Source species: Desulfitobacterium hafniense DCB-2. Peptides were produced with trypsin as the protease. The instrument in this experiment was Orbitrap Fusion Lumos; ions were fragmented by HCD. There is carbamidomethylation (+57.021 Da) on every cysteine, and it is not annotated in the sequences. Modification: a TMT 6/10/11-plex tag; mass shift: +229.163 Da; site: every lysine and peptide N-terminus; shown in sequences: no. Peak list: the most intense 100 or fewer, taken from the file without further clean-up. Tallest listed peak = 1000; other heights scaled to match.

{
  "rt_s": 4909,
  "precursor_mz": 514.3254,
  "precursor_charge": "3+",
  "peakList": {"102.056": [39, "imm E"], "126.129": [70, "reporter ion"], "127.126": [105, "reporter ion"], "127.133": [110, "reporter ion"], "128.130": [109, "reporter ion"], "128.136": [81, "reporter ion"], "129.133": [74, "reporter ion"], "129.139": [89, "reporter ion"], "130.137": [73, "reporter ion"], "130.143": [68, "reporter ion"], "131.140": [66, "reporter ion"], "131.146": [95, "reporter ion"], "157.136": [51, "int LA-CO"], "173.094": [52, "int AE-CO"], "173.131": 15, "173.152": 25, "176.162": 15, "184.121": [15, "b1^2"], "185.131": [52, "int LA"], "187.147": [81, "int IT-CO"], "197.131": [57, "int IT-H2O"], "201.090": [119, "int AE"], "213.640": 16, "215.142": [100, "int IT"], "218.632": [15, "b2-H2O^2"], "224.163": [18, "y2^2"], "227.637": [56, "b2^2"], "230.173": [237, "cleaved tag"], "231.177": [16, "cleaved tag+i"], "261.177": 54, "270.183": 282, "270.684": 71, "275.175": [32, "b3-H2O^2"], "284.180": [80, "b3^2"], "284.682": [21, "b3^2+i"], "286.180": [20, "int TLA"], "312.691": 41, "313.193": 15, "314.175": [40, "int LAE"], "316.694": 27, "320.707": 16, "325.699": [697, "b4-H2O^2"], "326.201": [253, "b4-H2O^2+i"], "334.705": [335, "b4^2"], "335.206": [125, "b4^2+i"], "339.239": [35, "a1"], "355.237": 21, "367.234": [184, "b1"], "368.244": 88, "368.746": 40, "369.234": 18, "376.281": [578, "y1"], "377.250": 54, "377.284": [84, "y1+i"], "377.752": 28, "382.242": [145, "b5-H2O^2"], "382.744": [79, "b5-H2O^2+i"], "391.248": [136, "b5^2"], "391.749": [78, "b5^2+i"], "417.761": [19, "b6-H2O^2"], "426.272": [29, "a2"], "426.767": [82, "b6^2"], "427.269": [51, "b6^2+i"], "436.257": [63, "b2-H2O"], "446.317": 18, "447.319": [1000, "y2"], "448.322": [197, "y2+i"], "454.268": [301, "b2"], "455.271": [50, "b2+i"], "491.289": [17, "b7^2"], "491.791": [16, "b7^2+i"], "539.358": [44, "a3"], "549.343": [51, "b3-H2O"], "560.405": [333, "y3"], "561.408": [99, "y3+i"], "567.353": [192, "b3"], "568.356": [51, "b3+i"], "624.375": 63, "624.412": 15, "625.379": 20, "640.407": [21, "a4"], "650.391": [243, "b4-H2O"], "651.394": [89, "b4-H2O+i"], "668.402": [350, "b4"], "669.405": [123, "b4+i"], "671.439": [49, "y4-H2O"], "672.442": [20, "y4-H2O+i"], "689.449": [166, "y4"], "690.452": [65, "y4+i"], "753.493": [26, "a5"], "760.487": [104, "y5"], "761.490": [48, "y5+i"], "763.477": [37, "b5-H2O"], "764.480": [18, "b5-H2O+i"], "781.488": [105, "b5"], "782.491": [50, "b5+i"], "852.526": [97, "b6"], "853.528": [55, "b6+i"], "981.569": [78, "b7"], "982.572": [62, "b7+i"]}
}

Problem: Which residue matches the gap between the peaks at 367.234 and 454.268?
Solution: That is a gap of 87.034, so it matches serine (S) (residue mass 87.032).

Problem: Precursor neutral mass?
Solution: 1539.954 Da, calculated as (m/z − 1.00728) × 3.

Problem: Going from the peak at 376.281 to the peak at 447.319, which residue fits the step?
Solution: It works out to 71.038, which fits alanine (A) (residue mass 71.037).

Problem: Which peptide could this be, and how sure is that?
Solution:
#1 HSITLAELAK (99%)

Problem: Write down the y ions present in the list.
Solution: y1, y2, y3, y4 and y5.

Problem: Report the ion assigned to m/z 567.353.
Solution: The ion observed at m/z 567.353 is b3. It represents the first 3 residues (HSI), charge 1+.

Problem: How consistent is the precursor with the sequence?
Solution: The calculated m/z equals 514.3203; accordingly, the error equals +9.9 ppm.

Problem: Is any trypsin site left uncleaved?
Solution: No.